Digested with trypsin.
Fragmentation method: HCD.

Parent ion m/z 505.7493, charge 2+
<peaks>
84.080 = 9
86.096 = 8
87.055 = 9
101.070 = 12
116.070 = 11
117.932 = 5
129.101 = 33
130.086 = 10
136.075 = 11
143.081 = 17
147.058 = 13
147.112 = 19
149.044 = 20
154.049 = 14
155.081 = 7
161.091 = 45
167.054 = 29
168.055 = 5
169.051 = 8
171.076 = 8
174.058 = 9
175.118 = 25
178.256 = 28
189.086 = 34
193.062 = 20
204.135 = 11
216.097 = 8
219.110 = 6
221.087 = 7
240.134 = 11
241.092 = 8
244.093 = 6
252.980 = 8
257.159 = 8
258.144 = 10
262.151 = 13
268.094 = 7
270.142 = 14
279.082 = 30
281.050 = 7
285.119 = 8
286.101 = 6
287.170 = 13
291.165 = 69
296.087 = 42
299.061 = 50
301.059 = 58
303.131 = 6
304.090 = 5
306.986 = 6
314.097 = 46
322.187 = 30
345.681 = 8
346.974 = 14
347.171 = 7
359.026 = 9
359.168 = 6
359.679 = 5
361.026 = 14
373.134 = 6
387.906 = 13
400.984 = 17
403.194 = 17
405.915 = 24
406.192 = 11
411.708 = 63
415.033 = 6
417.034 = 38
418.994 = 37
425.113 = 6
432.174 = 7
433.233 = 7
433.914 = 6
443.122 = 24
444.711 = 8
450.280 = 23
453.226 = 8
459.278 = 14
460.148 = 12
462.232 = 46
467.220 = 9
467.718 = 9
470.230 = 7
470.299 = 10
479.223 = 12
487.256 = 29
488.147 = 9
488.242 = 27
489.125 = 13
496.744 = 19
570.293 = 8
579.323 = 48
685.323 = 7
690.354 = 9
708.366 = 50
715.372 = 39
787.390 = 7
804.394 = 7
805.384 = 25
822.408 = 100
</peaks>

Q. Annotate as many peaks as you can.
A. Imm-K-NH3 = 84.080, Imm-N = 87.055, a2 = 161.091, b2-H2O = 171.076, y1 = 175.118, b2 = 189.086, b3-H2O = 285.119, b3-NH3 = 286.101, b3 = 303.131, y2 = 322.187, y5-H2O^2 = 345.681, int NEE = 373.134, y6-NH3^2 = 403.194, y6^2 = 411.708, b4 = 432.174, y3 = 450.280, y7-H2O^2 = 453.226, y7^2 = 462.232, precursor-H2O^2 = 496.744, y4 = 579.323, y5-H2O = 690.354, y5 = 708.366, y6-H2O = 804.394, y6-NH3 = 805.384, y6 = 822.408

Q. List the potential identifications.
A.
- STNEEKFR (prob. 99%)

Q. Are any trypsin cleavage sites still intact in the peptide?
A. Missed sites: 1, after K6.

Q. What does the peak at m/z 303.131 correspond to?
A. The peak at m/z 303.131 comes from b3, that is, the first 3 residues (STN), charge 1+.